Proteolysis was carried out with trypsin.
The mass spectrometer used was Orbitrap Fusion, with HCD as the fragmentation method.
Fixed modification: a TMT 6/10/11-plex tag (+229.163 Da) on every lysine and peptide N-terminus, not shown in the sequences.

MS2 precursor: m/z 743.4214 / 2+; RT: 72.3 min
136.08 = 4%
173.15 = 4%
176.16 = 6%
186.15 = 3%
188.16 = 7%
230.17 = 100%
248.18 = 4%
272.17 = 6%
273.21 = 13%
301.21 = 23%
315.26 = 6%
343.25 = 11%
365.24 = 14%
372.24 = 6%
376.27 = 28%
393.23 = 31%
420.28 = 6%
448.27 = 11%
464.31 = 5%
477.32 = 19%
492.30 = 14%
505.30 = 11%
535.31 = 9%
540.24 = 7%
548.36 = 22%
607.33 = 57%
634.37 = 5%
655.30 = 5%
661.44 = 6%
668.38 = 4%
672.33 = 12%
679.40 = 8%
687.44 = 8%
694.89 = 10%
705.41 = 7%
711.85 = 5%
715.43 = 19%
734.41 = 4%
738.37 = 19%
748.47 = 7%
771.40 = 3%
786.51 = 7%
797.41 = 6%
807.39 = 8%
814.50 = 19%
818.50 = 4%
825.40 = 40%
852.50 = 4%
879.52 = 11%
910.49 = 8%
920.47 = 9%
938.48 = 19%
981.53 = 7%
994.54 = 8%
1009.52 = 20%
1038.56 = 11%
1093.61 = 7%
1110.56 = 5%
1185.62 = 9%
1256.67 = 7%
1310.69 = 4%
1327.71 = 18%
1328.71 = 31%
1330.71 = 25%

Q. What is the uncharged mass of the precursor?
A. Taking the proton mass 1.00728 off the m/z and then multiplying by 2 gives 1484.828 Da.

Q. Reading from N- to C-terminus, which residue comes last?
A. K (lysine).

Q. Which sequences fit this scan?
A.
1. YVDMSIATK [secure, 99%]

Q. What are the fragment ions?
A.
* 230.17 = tag ion
* 607.33 = b(3)
* 825.40 = b(5)
* 393.23 = b(1)
* 376.27 = y(1)
* 548.36 = y(3)
* 1009.52 = b(7)
* 938.48 = b(6)
* 738.37 = b(4)
* 477.32 = y(2)
* 365.24 = a(1)
* 492.30 = b(2)
* 879.52 = y(6)
* 920.47 = b(6)-18
* 807.39 = b(5)-18
* 994.54 = y(7)
* 910.49 = a(6)
* 748.47 = y(5)
* 981.53 = a(7)
* 1093.61 = y(8)
* 797.41 = a(5)
* 661.44 = y(4)
* 1110.56 = b(8)
* 464.31 = a(2)
* 734.41 = precursor-18^2+
* 136.08 = immonium Y
Likely co-fragmented peptide: AAYVALYEK [z=2] - b(2) 372.24, b(3) 535.31, b(4) 634.37, y(3) 668.38, b(5) 705.41, b(6) 818.50, y(5) 852.50